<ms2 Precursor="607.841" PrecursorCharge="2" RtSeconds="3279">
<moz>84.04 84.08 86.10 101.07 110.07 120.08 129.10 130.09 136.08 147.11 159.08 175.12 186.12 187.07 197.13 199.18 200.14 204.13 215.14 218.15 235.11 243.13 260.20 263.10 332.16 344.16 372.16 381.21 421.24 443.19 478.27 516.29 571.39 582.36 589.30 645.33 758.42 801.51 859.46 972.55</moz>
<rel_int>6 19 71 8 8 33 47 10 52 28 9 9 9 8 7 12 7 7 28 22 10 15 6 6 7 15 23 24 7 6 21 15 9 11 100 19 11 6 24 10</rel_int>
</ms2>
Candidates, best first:
* EIITIEGLGNR - confident
Molecular formula: C52H91N15O18 | Bonds covered: 6 of 10 | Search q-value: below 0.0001
Annotated peaks: 84.04 imm. E-H2O, 86.10 imm. L/I, 175.12 y1, 215.14 a2, 243.13 b2, 478.27 y9-NH3++, 516.29 y5, 645.33 y6, 758.42 y7, 859.46 y8, 972.55 y9

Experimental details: Source organism: Maribacter sp. MAR_2009_72. For digestion, trypsin was used. Measured on Q Exactive HF (HCD).